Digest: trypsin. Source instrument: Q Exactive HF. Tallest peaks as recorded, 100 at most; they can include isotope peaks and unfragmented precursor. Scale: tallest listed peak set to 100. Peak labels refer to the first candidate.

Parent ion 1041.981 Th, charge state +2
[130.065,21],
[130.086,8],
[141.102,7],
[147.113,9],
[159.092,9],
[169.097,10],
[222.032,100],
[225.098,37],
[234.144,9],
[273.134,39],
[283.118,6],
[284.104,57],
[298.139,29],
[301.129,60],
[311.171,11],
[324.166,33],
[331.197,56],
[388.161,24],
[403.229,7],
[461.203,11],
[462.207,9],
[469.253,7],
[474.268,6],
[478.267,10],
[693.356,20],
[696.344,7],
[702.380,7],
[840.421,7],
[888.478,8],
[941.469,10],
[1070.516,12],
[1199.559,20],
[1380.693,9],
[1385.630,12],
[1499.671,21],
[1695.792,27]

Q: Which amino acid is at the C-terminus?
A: Residue: lysine (K).

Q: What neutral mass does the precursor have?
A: Taking the proton mass 1.00728 off the m/z and then multiplying by 2 gives 2081.947 Da.

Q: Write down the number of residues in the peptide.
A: Residues: 17.

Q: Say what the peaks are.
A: 147.113: y1 +K, 234.144: y2 +S, 331.197: y3 +P, 478.267: y4 +F, 693.356: y6 +NT, 840.421: y7 +F, 941.469: y8 +T, 1070.516: y9 +E, 1199.559: y10 +E, 1385.630: y11 +W, 1499.671: y12 +N, 1695.792: y14 +PV, 301.129: b2 +NW, 388.161: b3 +S, 130.086: y1-NH3, 283.118: b2-H2O, 284.104: b2-NH3, 273.134: a2, 311.171: internal-PVN, 159.092: imm(W)

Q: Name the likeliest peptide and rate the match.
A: NWSPVNWEETFNTFPSK
Match confidence: 0.99
Close rivals: -

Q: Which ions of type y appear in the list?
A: y1, y2, y3, y4, y6, y7, y8, y9, y10, y11, y12 and y14.

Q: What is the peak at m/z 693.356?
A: The peak at m/z 693.356 belongs to y6, i.e. the last 6 residues (NTFPSK), charge 1+.

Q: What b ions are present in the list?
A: b2 and b3.

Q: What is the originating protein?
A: Beta-hexosaminidase (KK1_027430, A0A151S7M7), residues 375 to 391.